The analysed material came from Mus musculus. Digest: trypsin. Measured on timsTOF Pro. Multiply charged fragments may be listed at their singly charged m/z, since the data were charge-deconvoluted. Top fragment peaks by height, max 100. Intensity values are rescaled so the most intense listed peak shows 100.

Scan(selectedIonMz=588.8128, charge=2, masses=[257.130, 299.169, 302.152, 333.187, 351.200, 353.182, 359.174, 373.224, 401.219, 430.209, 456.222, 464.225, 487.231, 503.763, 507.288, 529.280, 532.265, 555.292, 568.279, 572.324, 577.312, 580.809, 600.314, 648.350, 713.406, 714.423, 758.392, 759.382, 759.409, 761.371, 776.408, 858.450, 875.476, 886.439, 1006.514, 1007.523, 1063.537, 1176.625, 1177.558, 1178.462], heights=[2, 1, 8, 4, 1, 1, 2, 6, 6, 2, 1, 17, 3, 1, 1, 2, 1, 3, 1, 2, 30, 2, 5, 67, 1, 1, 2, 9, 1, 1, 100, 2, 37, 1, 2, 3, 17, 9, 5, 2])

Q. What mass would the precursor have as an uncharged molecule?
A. 1175.611 Da, obtained as 2 × (m/z − 1.00728).

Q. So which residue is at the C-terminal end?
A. Arginine, i.e. R.

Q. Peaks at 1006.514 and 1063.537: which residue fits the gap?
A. Subtraction gives 57.023, which matches the residue mass of glycine (G) (57.021).

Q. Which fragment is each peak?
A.
333.19: y3 +SAR
464.23: y4 +M
577.31: y5 +I
648.35: y6 +A
776.41: y7 +Q
875.48: y8 +V
1006.51: y9 +M
503.76: y9++
1063.54: y10 +G
532.27: y10++
302.15: b3 +LGM
401.22: b4 +V
529.28: b5 +Q
600.31: b6 +A
713.41: b7 +I
758.39: y7-H2O
759.38: y7-NH3
858.45: y8-NH3
373.22: a4
572.32: a6
1176.63: precursor
299.17: int. VQA
359.17: int. MVQ
430.21: int. MVQA

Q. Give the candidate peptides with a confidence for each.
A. LGMVQAIMSAR
Probability correct: 0.99

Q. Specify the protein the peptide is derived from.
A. Laminin subunit beta-2 (Lamb2, Q61292), residues 1239 to 1249.

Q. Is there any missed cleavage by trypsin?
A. No.

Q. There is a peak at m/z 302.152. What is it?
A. At m/z 302.152: b3, corresponding to the first 3 residues (LGM), charge 1+.

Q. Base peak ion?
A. Ion y7 is the peak at m/z 776.408: the last 7 residues (QAIMSAR), charge 1+.